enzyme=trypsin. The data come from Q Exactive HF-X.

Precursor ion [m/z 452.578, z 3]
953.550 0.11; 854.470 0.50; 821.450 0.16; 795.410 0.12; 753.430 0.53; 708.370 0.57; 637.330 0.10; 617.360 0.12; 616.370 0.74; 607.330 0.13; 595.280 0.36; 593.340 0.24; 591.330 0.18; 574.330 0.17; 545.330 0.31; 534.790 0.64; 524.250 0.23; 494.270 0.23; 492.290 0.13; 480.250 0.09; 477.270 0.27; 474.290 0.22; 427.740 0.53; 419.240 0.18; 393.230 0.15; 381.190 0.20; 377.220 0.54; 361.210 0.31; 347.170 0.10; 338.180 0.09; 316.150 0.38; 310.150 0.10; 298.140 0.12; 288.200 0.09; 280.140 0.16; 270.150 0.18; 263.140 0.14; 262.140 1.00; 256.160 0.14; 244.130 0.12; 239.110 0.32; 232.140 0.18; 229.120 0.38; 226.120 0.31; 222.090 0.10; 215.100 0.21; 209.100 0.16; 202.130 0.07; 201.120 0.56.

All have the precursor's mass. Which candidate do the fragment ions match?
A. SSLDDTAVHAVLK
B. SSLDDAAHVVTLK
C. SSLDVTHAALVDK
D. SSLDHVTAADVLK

The answer is C.

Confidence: firm, 99%
Matched peaks:
internal LD 229.120
y2-H2O 244.130
y2 262.140
b3-H2O 270.150
internal HAA 280.140
internal SLD-H2O 298.140
internal THA 310.150
internal SLD 316.150
internal VTH 338.180
y3 361.210
y7++ 377.220
internal THAA 381.190
y8++ 427.740
y4 474.290
y9++ 477.270
y10++ 534.790
y5 545.330
y11++ 591.330
y6 616.370
y7 753.430
y8 854.470
y9 953.550